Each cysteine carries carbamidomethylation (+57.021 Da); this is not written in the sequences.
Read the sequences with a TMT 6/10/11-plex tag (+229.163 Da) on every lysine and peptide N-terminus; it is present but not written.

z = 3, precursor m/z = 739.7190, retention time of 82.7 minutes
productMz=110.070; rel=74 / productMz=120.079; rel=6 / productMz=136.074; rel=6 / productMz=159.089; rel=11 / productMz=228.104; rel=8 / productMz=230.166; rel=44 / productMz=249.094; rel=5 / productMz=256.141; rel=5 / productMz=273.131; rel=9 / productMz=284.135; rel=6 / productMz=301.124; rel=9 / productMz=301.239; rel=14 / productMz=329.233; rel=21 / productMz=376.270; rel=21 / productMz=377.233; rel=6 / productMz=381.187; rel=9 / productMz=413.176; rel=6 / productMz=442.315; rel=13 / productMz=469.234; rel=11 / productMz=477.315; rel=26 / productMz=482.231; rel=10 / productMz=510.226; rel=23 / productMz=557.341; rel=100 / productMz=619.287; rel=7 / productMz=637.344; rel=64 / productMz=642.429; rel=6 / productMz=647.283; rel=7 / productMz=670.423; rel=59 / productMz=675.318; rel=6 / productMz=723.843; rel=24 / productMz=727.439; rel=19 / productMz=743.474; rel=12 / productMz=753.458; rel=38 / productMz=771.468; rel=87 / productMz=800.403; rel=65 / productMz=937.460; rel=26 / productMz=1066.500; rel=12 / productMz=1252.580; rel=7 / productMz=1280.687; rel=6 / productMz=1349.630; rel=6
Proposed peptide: VIDLTPPWEHYCTK 0.99
Chemical formula: C97[13C]8H159N21[15N]2O27S; Mass error: -15.9 ppm; Intensity explained: 94%; Bonds covered: 13 of 13; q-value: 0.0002; Protein match: Auxilin (Dnajc6, Q80TZ3); Residues: 396-409; Taxon: Mus musculus; Measured neutral mass: 2216.135 Da
Annotation:
b3 557.341
b5 771.468
imm H 110.070
y4 800.403
y3 637.344
b4 670.423
tag ion 230.166
b5-18 753.458
y2 477.315
y5 937.460
y9^2 723.843
PPWE internal 510.226
b1 329.233
y1 376.270
a1 301.239
b2 442.315
a5 743.474
y6 1066.500
imm W 159.089
y5^2 469.234
TPPW internal 482.231
HY-28 internal 273.131
PPW internal 381.187
HY internal 301.124
y7 1252.580
PPWEH internal 647.283
y8 1349.630
a4 642.429
y8^2 675.318
b9 1280.687
PW internal 284.135
imm Y 136.074
PWE internal 413.176
PW-28 internal 256.141

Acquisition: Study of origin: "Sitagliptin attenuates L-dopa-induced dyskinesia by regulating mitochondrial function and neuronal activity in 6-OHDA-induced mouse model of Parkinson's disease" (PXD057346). The sample material stems from Mus musculus. Conditions of this sample: run type: fraction series; material: striatum; mixed conditions: vehicle + L-dopa and sitagliptin + L-dopa; fraction: fraction 03. The enzyme used for digestion was trypsin. The instrument in this experiment was Orbitrap Exploris 240; ions were fragmented by HCD.